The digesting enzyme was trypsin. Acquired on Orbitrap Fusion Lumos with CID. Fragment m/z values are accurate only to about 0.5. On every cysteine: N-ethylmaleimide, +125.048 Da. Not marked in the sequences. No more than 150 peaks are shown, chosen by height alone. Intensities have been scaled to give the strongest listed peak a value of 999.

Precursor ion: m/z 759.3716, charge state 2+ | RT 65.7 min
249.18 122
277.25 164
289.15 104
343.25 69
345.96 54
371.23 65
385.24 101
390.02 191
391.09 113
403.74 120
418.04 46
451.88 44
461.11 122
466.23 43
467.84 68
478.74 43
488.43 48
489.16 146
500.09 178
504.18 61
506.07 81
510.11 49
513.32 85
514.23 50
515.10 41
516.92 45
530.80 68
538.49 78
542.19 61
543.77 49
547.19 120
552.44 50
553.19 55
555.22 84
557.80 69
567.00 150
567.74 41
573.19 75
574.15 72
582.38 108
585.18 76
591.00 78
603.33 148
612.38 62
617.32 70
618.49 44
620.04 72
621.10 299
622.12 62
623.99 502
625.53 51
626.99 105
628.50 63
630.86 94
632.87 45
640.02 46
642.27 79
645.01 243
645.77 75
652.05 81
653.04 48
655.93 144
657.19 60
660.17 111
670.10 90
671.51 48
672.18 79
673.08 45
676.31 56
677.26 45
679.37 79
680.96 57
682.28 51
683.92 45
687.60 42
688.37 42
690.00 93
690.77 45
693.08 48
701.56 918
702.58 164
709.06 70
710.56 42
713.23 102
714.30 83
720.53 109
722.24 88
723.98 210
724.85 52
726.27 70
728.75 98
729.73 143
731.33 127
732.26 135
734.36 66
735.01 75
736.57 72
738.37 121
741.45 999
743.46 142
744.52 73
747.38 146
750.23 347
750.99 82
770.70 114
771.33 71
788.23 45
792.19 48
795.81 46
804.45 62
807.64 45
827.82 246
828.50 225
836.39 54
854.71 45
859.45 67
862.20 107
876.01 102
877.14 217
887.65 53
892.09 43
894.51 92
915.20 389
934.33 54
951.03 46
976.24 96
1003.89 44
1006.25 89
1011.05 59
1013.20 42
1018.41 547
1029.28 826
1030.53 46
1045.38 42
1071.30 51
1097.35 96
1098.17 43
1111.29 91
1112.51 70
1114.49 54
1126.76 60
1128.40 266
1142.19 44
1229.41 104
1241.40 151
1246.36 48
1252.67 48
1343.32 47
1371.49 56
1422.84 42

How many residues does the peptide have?
13 amino acid residues.

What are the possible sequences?
1. LYLVNSGFGYDNR [0.99]

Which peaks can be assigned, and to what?
ion	m/z
y2	289.15
y4	567.00
y5	623.99
y6	771.33
y8	915.20
y9	1029.28
y10	1128.40
y11	1241.40
y11(2+)	621.10
b2	277.25
b3	390.02
b4	489.16
b5	603.33
b7	747.38
b8	894.51
b10	1114.49
b11	1229.41
y10-17	1111.29
b5-18	585.18
b6-18	672.18
b9-17	934.33
b10-17	1097.35
a2	249.18
a4	461.11
parent-18(2+)	750.23
b10-17 13C	1098.17

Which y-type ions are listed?
y2, y4, y5, y6, y8, y9, y10 and y11.

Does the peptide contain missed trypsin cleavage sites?
The peptide contains none.

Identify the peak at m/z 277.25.
The ion at m/z 277.25 is b2, corresponding to the first 2 residues (LY), charge 1+.

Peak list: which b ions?
b2, b3, b4, b5, b7, b8, b10 and b11.